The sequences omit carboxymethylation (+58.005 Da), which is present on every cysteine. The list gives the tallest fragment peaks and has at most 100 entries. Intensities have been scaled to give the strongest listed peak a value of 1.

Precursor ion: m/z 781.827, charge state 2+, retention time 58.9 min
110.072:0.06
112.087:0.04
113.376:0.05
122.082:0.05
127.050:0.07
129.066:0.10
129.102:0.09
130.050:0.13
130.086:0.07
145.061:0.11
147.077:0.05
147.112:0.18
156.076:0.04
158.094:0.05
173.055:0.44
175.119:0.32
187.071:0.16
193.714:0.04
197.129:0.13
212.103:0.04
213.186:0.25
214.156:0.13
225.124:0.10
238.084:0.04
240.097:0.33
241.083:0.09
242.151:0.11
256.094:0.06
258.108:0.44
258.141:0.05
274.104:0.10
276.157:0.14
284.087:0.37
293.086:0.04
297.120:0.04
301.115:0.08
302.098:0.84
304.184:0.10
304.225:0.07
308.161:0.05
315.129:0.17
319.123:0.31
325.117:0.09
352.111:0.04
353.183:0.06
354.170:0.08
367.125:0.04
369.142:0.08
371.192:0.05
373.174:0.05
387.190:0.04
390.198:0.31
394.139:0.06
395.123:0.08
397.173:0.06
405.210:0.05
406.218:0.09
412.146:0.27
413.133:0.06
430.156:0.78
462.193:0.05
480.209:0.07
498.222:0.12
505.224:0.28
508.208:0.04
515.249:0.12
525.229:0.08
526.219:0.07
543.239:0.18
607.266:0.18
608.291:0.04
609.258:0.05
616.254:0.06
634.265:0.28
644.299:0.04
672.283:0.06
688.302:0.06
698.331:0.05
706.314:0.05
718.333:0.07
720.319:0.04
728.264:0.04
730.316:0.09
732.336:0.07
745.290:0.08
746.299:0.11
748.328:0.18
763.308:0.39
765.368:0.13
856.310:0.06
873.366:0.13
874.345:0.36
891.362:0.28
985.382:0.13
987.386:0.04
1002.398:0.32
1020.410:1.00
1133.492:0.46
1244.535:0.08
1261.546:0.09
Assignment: DGEQIEQEEDNEK 0.99
Molecular formula: C61H95N17O31 | Theoretical neutral mass: 1561.6380 Da | Share of listed intensity explained: 64% | Bonds covered: 11 of 12 | Species: Callithrix jacchus | Precursor neutral mass: 1561.639 Da | Order taken from the database: D1-G2
Identified fragments: y(1)-H2O at 129.102, y(1)-NH3 at 130.086, a(2) at 145.061, y(1) at 147.112, b(2) at 173.055, int GE at 187.071, int QI-CO at 214.156, int EQ-H2O at 240.097, int QI at 242.151, int EQ at 258.108, y(2)-H2O at 258.141, a(3) at 274.104, y(2) at 276.157, b(3)-H2O at 284.087, int GEQ-H2O at 297.120, b(3) at 302.098, int GEQ at 315.129, int EQI-H2O at 353.183, int EQI at 371.192, y(3)-NH3 at 373.174, y(3) at 390.198, b(4)-H2O at 412.146, b(4)-NH3 at 413.133, b(4) at 430.156, y(4) at 505.224, b(5)-H2O at 525.229, b(5) at 543.239, y(5)-H2O at 616.254, y(5) at 634.265, b(6) at 672.283, y(6) at 763.308, y(7)-NH3 at 874.345, y(7) at 891.362, y(8)-H2O at 1002.398, y(8) at 1020.410, y(9) at 1133.492, y(10)-NH3 at 1244.535, y(10) at 1261.546

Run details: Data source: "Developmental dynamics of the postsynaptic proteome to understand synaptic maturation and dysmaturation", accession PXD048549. The study covers Callithrix jacchus and Mus musculus. Conditions of this sample: health: normal; time: adult; extract: postsynaptic density fraction. Digestion of the proteins employed trypsin. The peptide ions were fragmented by HCD; the mass spectrometer was Q Exactive HF-X.